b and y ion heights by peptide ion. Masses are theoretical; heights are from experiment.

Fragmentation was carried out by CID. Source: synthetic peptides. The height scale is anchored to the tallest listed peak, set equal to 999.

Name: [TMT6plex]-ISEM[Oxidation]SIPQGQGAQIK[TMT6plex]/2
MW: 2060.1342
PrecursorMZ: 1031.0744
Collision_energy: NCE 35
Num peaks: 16
376.276 75 y1
489.360 50 y2
559.329 50 b3
617.418 25 y3
745.477 75 y5
793.396 125 b5
873.536 25 y6
906.480 375 b6
930.557 100 y7
1131.592 25 b8
1155.668 999 y9
1268.752 50 y10
1316.672 25 b10
1355.784 50 y11
1685.873 50 b14
1718.894 25 y14

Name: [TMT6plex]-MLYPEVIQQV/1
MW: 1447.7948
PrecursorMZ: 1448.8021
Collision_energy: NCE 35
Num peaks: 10
474.295 333 b2
637.358 999 b3
812.451 240 y7
863.453 481 b5
962.522 629 b6
975.515 74 y8
1075.606 611 b7
1088.599 37 y9
1203.665 240 b8
1331.723 148 b9

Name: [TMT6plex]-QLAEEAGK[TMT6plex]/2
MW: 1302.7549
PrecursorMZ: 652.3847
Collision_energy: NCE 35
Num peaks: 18
317.192 31 y4(2+)
358.229 874 b1
376.276 375 y1
381.713 62 y5(2+)
417.232 31 y6(2+)
433.297 468 y2
471.313 780 b2
473.774 31 y7(2+)
504.334 843 y3
542.350 593 b3
633.377 874 y4
671.393 531 b4
762.419 531 y5
800.435 656 b5
833.457 874 y6
871.472 375 b6
928.494 125 b7
946.541 999 y7

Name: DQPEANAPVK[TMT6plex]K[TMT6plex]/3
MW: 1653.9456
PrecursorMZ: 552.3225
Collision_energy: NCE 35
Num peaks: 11
244.093 113 b2
367.270 19 y2(2+)
376.276 38 y1
465.331 170 y4(2+)
500.850 57 y5(2+)
541.225 170 b5
593.390 75 y7(2+)
655.268 19 b6
657.911 19 y8(2+)
706.437 999 y9(2+)
726.305 38 b7

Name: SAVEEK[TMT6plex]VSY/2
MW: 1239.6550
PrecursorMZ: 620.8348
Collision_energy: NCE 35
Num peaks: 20
182.081 30 y1
258.145 20 b3
269.113 80 y2
368.182 30 y3
387.187 10 b4
427.745 20 y5(2+)
437.248 110 b6(2+)
486.782 240 b7(2+)
492.266 30 y6(2+)
516.230 300 b5
530.298 999 b8(2+)
541.800 80 y7(2+)
577.319 60 y8(2+)
725.440 40 y4
854.482 50 y5
873.488 70 b6
972.556 130 b7
983.525 20 y6
1059.588 20 b8
1082.593 40 y7

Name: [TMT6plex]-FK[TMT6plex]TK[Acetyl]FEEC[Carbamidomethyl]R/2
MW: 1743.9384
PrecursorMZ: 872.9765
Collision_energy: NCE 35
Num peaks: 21
335.150 869 y2
377.239 170 b1
464.192 450 y3
503.328 200 b4(2+)
576.863 190 b5(2+)
593.235 120 y4
641.384 490 b6(2+)
684.861 390 y8(2+)
705.905 280 b7(2+)
734.497 360 b2
740.303 360 y5
785.921 999 b8(2+)
835.544 160 b3
910.409 210 y6
1005.650 270 b4
1011.456 390 y7
1152.718 220 b5
1281.761 689 b6
1368.714 210 y8
1410.803 849 b7
1570.834 310 b8